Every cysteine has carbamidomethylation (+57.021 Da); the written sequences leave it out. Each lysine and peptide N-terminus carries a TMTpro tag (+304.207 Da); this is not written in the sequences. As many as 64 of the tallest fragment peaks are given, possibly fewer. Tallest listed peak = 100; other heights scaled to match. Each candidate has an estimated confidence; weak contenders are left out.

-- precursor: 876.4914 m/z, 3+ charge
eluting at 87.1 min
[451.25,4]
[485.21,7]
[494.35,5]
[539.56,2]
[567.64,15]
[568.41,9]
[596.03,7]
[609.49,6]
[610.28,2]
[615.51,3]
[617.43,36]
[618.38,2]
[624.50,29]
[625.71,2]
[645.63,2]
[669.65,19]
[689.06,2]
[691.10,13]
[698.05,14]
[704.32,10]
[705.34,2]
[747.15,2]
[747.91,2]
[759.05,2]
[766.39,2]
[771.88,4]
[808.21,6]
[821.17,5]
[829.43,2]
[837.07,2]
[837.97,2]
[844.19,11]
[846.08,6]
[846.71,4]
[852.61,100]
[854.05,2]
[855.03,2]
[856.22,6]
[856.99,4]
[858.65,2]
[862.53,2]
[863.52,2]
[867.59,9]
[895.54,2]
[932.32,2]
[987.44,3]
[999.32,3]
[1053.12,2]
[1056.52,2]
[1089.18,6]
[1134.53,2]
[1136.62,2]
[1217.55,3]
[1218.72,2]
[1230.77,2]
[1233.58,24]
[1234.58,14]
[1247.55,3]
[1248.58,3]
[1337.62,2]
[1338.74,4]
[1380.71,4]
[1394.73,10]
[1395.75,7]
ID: GTVAAPSVFIFPP[Oxidation]SDEQLK - very low, 35%; none of these - moderate, 65%
Ion assignments:
ion	m/z
y1+	451.25
y8+	1233.58
y8++	617.43
y9+	1380.71
y9++	691.10
b5+	704.32
b8+	987.44
b9+	1134.53
b9++	567.64
b10+	1247.55
b10++	624.50
b11+	1394.73
b11++	698.05
b18++	1089.18
b5+ isotope	705.34
y8+ isotope	1234.58
b10+ isotope	1248.58
b11+ isotope	1395.75

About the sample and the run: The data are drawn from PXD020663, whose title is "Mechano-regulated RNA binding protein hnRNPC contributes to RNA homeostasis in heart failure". The sample was sourced from Homo sapiens. Proteolytic enzyme: trypsin. Spectra were acquired by CID fragmentation; the instrument was Orbitrap Fusion Lumos. Expect fragment mass errors of up to 0.5 m/z.